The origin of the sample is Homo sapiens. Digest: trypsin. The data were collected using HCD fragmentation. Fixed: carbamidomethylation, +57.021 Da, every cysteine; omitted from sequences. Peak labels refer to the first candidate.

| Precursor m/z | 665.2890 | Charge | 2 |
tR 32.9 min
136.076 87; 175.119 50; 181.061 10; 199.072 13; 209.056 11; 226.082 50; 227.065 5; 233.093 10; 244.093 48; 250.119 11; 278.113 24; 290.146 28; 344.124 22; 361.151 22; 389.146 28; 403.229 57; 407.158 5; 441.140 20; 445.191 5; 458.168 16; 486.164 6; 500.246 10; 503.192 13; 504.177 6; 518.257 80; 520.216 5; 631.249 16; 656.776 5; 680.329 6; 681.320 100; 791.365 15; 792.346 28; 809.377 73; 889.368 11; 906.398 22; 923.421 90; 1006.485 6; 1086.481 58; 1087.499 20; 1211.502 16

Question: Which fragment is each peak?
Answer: immonium Y at 136.076 | y1 at 175.119 | b2-H2O at 226.082 | b2-NH3 at 227.065 | b2 at 244.093 | int(NY-CO) at 250.119 | int(NY) at 278.113 | y2 at 290.146 | b3-H2O at 389.146 | y3 at 403.229 | b3 at 407.158 | y4-H2O at 500.246 | b4-H2O at 503.192 | b4-NH3 at 504.177 | y4 at 518.257 | int(NYNQ) at 520.216 | b5-H2O at 631.249 | p-NH3^2 at 656.776 | y5 at 681.320 | y6-H2O at 791.365 | y6-NH3 at 792.346 | y6 at 809.377 | y7-NH3 at 906.398 | y7 at 923.421 | y8 at 1086.481

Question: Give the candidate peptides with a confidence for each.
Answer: ENYNQYDLN[+0.9840]R
Confidence: 0.99

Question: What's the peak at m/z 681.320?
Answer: The peak at m/z 681.320 comes from y5, that is, the last 5 residues (YDLNR), charge 1+.

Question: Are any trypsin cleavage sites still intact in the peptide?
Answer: Missed sites: 0.

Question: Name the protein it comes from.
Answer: Carboxypeptidase M (CPM, P14384), residues 145 to 154.

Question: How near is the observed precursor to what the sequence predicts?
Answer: That is an error of +0.1 ppm, since the calculated m/z is 665.2889.